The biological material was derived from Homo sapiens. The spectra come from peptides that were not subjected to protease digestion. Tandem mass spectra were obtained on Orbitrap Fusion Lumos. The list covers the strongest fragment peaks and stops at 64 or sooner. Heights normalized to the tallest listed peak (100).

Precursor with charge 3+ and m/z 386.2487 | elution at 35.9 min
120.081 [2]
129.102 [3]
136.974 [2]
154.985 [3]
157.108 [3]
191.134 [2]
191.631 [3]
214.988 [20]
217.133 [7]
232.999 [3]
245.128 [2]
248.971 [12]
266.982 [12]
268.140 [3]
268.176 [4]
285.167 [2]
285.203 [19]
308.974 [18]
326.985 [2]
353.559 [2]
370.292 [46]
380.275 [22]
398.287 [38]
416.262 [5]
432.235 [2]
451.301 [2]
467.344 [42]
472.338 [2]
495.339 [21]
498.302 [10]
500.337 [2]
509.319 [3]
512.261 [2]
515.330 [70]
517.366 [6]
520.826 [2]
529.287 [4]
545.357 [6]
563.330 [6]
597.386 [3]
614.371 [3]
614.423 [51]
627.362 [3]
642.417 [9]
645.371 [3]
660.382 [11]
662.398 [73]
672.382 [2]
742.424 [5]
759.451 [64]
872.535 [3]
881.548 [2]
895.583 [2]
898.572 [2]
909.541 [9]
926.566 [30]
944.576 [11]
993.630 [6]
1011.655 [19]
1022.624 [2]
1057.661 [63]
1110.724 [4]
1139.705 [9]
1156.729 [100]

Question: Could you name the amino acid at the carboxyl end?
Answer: V (valine).

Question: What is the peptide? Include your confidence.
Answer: RKLPFQRLV
Match probability: 0.99

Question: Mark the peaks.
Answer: 1156.729 prec, 662.398 y_5, 515.330 y_4, 759.451 y_6, 370.292 a_3, 467.344 a_4, 398.287 b_3, 926.566 b_7, 380.275 b_3-18, 495.339 b_4, 285.203 b_2, 498.302 y_4-17, 909.541 b_7-17, 217.133 internal-PF-28, 742.424 y_6-17, 529.287 internal-PFQR, 268.176 b_2-17, 645.371 y_5-17, 872.535 y_7, 120.081 immonium F, 432.235 internal-FQR, 191.134 b_3-17^2, 245.128 internal-PF, 285.167 internal-QR, 898.572 a_7, 1022.624 b_8-17

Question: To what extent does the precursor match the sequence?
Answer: Theoretical m/z 386.2486; mass error +0.2 ppm.

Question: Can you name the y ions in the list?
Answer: y4, y5, y6 and y7.